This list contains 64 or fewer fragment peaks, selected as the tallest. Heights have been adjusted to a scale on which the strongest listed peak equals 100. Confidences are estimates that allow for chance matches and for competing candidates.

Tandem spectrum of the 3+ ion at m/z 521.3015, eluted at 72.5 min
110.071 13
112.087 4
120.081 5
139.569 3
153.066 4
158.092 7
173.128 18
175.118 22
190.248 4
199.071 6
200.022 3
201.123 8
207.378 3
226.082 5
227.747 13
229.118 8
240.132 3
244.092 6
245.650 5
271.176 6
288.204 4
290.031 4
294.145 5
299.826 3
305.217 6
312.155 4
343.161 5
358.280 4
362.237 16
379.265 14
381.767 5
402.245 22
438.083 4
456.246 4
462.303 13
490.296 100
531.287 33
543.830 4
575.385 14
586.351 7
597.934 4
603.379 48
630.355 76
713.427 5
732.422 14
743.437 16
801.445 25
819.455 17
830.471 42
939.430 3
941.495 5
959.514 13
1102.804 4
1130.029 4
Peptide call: (tmtpro)-GQLESIVENIR - almost certain
Mods: a TMTpro tag on the N-terminus; Elemental formula: C61[13C]7H117N17[15N]2O22; Precursor error: +2.0 ppm; Bonds covered: 10 of 10
Peak assignments:
mz,ion
175.118,y1
288.204,y2
402.245,y3
531.287,y4
630.355,y5
743.437,y6
830.471,y7
959.514,y8
362.237,b1
490.296,b2
603.379,b3
732.422,b4
819.455,b5
158.092,y1-NH3
271.176,y2-NH3
941.495,y8-H2O
586.351,b3-NH3
801.445,b5-H2O
462.303,a2
575.385,a3
173.128,int(SI-CO)
201.123,int(SI)
226.082,int(EN-H2O)
229.118,int(VE)
244.092,int(EN)
343.161,int(VEN)
456.246,int(IVEN)
112.087,R-NH3 immonium

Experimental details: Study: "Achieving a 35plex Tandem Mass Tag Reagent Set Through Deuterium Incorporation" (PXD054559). Taxonomy: Homo sapiens. The sample: material: cells. Digestion protease: trypsin. Precursor fragmentation: HCD.